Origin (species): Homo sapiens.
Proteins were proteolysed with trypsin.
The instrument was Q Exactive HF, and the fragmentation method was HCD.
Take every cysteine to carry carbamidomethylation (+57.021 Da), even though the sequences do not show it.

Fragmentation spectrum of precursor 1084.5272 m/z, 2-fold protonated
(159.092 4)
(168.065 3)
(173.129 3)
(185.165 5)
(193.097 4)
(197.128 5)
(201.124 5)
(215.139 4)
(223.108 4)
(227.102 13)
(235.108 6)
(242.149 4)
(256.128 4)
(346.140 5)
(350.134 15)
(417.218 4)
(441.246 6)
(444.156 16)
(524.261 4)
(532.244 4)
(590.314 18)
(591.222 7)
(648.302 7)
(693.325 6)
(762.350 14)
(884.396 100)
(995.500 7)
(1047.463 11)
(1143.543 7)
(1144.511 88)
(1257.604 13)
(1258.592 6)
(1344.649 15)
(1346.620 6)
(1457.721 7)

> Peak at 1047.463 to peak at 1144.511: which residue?
They sit 97.048 apart, and that matches proline (P) (residue mass 97.053).

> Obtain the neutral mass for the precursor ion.
With 1.00728 as the proton mass, (m/z − 1.00728) × 2 = 2167.040 Da.

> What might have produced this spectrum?
YADFTLLSIPYPGCEFFK
Match confidence: 99%

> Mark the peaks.
  884.396 y7
  1144.511 y9
  444.156 int. PGCE
  350.134 b3
  1344.649 y11
  1257.604 y10
  1047.463 y8
  591.222 int. PGCEF
  1457.721 y12
  235.108 b2
  441.246 y3
  693.325 b6-H2O
  197.128 int. TL-H2O
  201.124 int. LS
  215.139 int. TL
  173.129 int. LS-CO

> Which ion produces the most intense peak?
m/z 884.396 represents y7, namely the last 7 residues (PGCEFFK), charge 1+.

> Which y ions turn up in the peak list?
y3, y7, y8, y9, y10, y11 and y12.

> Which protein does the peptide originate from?
Phosphatidylinositol-3,5-bisphosphate 3-phosphatase MTMR14 (MTMR14, Q8NCE2), residues 239 to 256.